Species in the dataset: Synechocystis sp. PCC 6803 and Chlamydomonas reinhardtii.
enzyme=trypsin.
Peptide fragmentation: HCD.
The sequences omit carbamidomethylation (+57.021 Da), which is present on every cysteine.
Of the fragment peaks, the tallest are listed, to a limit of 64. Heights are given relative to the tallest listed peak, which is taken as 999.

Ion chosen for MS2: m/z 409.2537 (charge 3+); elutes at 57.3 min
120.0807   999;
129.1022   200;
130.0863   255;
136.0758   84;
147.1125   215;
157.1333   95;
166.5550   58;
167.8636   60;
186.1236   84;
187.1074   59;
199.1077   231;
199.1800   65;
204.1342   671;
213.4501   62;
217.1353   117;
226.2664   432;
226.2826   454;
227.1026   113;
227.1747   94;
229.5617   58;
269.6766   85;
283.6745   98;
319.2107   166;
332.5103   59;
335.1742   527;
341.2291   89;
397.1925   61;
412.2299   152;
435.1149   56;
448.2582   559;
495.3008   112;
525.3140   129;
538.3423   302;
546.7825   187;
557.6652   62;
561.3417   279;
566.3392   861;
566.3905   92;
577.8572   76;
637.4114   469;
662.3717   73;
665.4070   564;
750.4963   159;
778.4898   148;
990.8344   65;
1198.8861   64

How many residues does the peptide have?
It contains 12 residues.

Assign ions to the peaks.
129.1022 y1-H2O; 130.0863 y1-NH3; 147.1125 y1; 157.1333 a2; 186.1236 y2-H2O; 187.1074 y2-NH3; 199.1800 int(IL-CO); 204.1342 y2; 227.1747 int(IL); 283.6745 b6^2; 335.1742 y3; 341.2291 b3; 448.2582 y4; 495.3008 b5; 538.3423 a6; 561.3417 y5; 566.3392 b6; 577.8572 y11^2; 637.4114 a7; 665.4070 b7; 750.4963 a8; 778.4898 b8

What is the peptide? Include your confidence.
ALRPGAVILMGK
Assignment confidence: 99%

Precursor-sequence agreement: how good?
Taking 409.2532 as the calculated m/z, the error equals +1.3 ppm.